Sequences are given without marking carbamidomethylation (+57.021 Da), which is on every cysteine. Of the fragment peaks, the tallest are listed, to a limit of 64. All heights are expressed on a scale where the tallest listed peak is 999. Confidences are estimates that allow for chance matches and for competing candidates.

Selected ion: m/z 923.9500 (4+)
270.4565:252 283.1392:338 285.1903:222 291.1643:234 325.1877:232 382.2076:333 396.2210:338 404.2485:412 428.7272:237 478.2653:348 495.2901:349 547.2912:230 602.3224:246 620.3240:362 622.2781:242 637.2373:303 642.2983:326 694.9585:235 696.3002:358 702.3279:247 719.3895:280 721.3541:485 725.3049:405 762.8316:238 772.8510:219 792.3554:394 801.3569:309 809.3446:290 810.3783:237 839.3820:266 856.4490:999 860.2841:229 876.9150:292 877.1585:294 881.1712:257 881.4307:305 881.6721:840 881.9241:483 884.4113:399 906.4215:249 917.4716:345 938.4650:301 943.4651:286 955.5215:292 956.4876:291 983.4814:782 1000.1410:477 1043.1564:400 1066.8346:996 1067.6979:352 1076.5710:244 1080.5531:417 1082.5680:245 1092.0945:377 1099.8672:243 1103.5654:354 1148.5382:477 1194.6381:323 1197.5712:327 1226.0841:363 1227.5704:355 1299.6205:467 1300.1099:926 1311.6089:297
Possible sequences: {"LGPQVAEGENVFGVCHIFASFNDTFVHVTDLSGK with an M+1 precursor": "likely, 80%", "LGPQVAEGEN[+0.9840]VFGVCHIFASFNDTFVHVTDLSGK": "unlikely, 5%"}
The 1 Da shift has two readings: isotope or deamidation.
Protein: Small ribosomal subunit protein uS11 (RPS14, P62263) | Position in protein: 17-50
Fragment assignments for the leading candidate:
270.4565 252 none
283.1392 338 internal GPQ
285.1903 222 none
291.1643 234 y3+
325.1877 232 internal PQV
382.2076 333 internal GPQV
396.2210 338 b4+
404.2485 412 y4+
428.7272 237 y8++
478.2653 348 y9++
495.2901 349 b5+
547.2912 230 none
602.3224 246 y11++
620.3240 362 y6+
622.2781 242 none
637.2373 303 none
642.2983 326 none
694.9585 235 none
696.3002 358 none
702.3279 247 none
719.3895 280 y7+
721.3541 485 none
725.3049 405 none
762.8316 238 none
772.8510 219 none
792.3554 394 none
801.3569 309 none
809.3446 290 none
810.3783 237 none
839.3820 266 b16-NH3++
856.4490 999 y8+
860.2841 229 none
876.9150 292 none
877.1585 294 none
881.1712 257 y32++++
881.4307 305 b9+
881.6721 840 none
881.9241 483 none
884.4113 399 none
906.4215 249 none
917.4716 345 none
938.4650 301 none
943.4651 286 none
955.5215 292 y9+
956.4876 291 none
983.4814 782 none
1000.1410 477 none
1043.1564 400 none
1066.8346 996 none
1067.6979 352 none
1076.5710 244 none
1080.5531 417 none
1082.5680 245 none
1092.0945 377 none
1099.8672 243 none
1103.5654 354 none
1148.5382 477 none
1194.6381 323 none
1197.5712 327 y21++
1226.0841 363 y22++
1227.5704 355 none
1299.6205 467 y23++
1300.1099 926 none
1311.6089 297 none

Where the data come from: Sample: Homo sapiens. Recorded for this sample: material: cultured cells; medium: RPMI 1640 with 10% fetal calf serum. MS2 fragmentation method: HCD.